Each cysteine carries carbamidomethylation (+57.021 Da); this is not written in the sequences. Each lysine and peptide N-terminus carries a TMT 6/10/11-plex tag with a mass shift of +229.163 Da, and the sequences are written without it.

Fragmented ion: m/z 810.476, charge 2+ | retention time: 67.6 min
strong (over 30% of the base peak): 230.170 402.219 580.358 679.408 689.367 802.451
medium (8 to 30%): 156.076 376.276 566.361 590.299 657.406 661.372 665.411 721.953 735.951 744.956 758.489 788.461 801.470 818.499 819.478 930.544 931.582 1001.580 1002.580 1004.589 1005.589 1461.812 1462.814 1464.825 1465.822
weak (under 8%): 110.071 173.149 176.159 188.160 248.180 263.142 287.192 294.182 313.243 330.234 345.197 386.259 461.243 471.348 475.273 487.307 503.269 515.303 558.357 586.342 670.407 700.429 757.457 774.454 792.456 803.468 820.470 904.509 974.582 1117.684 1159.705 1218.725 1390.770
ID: GDTSVLKPTLM
Confidence in the match: confident, 99%
Other candidates: none found
Mods: only the fixed ones
Monoisotopic mass: 1618.9370 Da
Bond coverage: 9 of 10
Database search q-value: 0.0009
Species: Mus musculus
Cleavage: one end was not made by the enzyme
Peak assignments:
y2+: 263.14
y4+: 461.24
y5+: 818.50
y6+: 931.58
y8+: 1117.68
y9+: 1218.73
b1+: 287.19
b2+: 402.22
b3+: 503.27
b4+: 590.30
b5+: 689.37
b6+: 802.45
b7+: 1159.71
b7++: 580.36
b9++: 679.41
b10++: 735.95
b9-H2O++: 670.41
a3+: 475.27
a5+: 661.37
a6+: 774.45
p-H2O++: 801.47
int(LK): 471.35
cleaved tag: 230.17

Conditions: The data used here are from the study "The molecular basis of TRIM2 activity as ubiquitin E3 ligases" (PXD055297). The study's record names Homo sapiens and Mus musculus. Conditions of this sample: method: TMT isobaric labelling, high pH reversed-phase fractionation, nanoLC-MS/MS DDA; fraction: fraction 3. enzyme=trypsin. The experiment used HCD for fragmentation.